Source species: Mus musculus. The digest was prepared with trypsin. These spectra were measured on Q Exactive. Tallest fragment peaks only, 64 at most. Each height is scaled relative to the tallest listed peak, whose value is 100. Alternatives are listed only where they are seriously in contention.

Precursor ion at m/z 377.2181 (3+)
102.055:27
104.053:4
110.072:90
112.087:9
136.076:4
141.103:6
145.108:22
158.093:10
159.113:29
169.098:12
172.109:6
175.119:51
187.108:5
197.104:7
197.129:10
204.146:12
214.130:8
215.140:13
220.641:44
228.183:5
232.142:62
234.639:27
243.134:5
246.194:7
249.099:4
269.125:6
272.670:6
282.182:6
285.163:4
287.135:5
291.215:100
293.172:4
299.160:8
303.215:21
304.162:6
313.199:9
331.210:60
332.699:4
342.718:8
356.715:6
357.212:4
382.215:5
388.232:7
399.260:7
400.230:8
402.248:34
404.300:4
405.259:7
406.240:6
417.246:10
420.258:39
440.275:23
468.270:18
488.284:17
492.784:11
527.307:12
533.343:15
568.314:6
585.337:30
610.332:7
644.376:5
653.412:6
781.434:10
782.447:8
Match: [iTRAQ4plex]-SVHELEK[iTRAQ4plex]
Probability correct: 0.99
Mods: an iTRAQ 4-plex tag on the N-terminus and an iTRAQ 4-plex tag on K7; Chemical formula: C44[13C]6H84N12[15N]2O15; Theoretical neutral mass: 1128.6383 Da; Error: -5.1 ppm; Matched intensity: 59%; Cleavages seen: 6 of 6; Protein: Myosin-9 (Myh9, Q8VDD5); Protein positions: 1519-1525; Species: Mus musculus; Measured neutral mass: 1128.632 Da; Stretches of unproven order: none
Explained peaks: {"y(1)+": 291.215, "Imm-H": 110.072, "b(1)+": 232.142, "b(2)+": 331.210, "y(2)+": 420.258, "y(2)-H2O+": 402.248, "Imm-E": 102.055, "b(3)++": 234.639, "a(3)+": 440.275, "intact tag": 145.108, "a(2)+": 303.215, "b(3)+": 468.270, "y(3)+": 533.343, "internal EL-CO": 215.140, "a(1)+": 204.146, "y(5)-H2O+": 781.434, "b(2)-H2O+": 313.199, "b(4)++": 299.160, "y(5)++": 400.230, "internal EL": 243.134, "y(4)-H2O+": 644.376}